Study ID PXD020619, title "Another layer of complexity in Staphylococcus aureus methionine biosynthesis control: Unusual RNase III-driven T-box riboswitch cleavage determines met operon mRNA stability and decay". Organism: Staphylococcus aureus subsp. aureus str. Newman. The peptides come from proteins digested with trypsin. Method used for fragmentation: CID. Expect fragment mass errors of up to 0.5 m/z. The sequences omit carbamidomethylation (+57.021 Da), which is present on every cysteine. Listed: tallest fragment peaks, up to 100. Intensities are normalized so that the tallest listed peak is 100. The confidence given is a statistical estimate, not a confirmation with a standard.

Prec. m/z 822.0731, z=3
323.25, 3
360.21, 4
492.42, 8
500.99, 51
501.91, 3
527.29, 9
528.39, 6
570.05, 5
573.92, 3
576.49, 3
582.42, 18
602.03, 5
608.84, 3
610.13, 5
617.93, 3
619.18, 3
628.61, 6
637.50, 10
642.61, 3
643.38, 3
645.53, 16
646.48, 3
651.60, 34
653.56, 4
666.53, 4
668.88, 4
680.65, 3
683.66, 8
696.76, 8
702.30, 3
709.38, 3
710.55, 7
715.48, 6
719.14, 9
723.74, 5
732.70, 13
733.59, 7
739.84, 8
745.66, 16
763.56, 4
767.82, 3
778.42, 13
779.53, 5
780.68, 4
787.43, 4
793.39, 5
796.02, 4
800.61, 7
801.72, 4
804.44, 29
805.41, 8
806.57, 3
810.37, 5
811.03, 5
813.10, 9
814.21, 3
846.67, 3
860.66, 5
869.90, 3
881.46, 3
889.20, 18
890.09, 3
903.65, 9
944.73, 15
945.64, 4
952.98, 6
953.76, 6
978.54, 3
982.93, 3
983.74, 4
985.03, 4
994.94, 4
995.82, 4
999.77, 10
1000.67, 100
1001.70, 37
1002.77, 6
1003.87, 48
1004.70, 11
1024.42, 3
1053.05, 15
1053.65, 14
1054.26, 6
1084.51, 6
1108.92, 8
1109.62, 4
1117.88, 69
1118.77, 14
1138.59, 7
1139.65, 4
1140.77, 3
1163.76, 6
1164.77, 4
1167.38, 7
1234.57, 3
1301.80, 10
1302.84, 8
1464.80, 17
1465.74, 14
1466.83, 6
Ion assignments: b3 = 360.21, y9²⁺ = 500.99, b11²⁺ = 570.05, y10²⁺ = 582.42, b12²⁺ = 651.60, y6 = 732.70, y6+i = 733.59, b7 or y20³⁺ = 745.66, y7 = 846.67, y15²⁺ = 860.66, y16²⁺ = 889.20, y8 = 903.65, y9 = 1000.67, y9+i = 1001.70, y18²⁺ = 1003.87, y19²⁺ = 1053.05, y20-H2O²⁺ = 1108.92, y20²⁺ = 1117.88, b11 = 1138.59, b11+i = 1139.65, y10 = 1163.76, y10+i = 1164.77, y21²⁺ = 1167.38, b12 = 1301.80, b12+i = 1302.84, b13 = 1464.80, b13+i = 1465.74
Best candidate: MVEVTQGAHANYYPGNPPLHLR 90%
Modified residues: none; Theoretical neutral mass: 2463.2117 Da; Precursor mass error: -5.8 ppm; Backbone bonds with an ion: 12 of 21; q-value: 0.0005; Source protein: Coenzyme A disulfide reductase (cdr, A0A5S9ETS7); Position in protein: 350-371; Neutral mass: 2463.197 Da